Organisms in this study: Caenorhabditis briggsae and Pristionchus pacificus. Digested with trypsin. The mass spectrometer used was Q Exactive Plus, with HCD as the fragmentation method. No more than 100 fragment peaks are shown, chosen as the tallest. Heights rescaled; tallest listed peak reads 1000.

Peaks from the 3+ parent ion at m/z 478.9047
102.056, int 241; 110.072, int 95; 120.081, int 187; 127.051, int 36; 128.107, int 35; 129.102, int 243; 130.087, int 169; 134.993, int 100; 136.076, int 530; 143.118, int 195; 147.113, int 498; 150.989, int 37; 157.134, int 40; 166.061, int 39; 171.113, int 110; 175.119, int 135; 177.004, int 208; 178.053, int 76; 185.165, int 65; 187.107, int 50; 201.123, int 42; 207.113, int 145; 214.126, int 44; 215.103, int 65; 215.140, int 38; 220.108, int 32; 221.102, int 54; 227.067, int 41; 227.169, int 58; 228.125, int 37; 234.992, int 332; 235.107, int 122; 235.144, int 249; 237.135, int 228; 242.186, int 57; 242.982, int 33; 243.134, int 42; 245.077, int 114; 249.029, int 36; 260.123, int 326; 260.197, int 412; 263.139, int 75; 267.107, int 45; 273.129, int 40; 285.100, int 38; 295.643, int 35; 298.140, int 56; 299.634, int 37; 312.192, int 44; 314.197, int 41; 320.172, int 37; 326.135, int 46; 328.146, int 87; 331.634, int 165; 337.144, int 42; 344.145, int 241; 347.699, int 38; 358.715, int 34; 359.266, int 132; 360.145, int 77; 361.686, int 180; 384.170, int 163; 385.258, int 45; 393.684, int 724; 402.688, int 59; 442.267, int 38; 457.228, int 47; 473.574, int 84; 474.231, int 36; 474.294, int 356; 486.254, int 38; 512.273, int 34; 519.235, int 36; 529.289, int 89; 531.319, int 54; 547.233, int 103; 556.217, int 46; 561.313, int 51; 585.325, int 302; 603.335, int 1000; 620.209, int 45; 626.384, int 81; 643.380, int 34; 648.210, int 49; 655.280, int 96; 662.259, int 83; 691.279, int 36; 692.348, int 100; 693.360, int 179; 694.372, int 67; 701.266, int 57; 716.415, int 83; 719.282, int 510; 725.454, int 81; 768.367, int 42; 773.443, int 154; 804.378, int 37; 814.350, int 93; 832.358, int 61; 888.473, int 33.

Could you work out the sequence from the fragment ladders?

Precursor m/z = 478.9047, charge = 3+, neutral mass = 1433.692 Da.

y series (read from the C-terminus; start 19.018, water plus a proton):
y1 147.113: +128.095 = K
y2 260.197: +113.084 = L/I
y3 359.266: +99.069 = V
y4 474.294: +115.028 = D
y5 603.335: +129.041 = E
y6 716.415: +113.080 = L/I
y7 773.443: +57.028 = G
y8 888.473: +115.030 = D
Last y ion to whole peptide (MH+): 546.23 = a gap (residues unknown)

b fragments, read from the N-terminus, starting with one proton (1.007):
b2 237.135: +236.128 = possibly H + V
b3 384.170: +147.035 = M(+15.99)
b4 547.233: +163.063 = Y
b5 662.259: +115.026 = D
b6 719.282: +57.023 = G

These steps get as far as <236.128>M[Oxidation]YDGLEDVLK, leaving the gaps open. Leu and Ile weigh the same, so both are written L.

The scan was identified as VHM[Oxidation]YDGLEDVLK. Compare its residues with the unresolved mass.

236.128: VH, 236.127 by calculation
Its calculated mass is 1433.686 Da, and the precursor gives 1433.692.

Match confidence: 99%
Explained peaks:
147.113	y1 +K
260.197	y2 +L
359.266	y3 +V
474.294	y4 +D
603.335	y5 +E
716.415	y6 +L
358.715	y6^2
773.443	y7 +G
888.473	y8 +D
237.135	b2 +VH
384.170	b3 +M[Oxidation]
547.233	b4 +Y
662.259	b5 +D
331.634	b5^2
719.282	b6 +G
360.145	b6^2
129.102	y1-18
130.087	y1-17
242.186	y2-18
585.325	y5-18
320.172	b3-64
655.280	b6-64
701.266	b6-18
768.367	b7-64
814.350	b7-18
519.235	a4
143.118	int. GL-28
171.113	int. GL
187.107	int. DV-28
215.103	int. DV
215.140	int. LE-28
227.067	int. ED-18
243.134	int. LE
245.077	int. ED
285.100	int. HM[Oxidation]
326.135	int. EDV-18
344.145	int. EDV
457.228	int. LEDV
102.056	E immonium
110.072	H immonium
136.076	Y immonium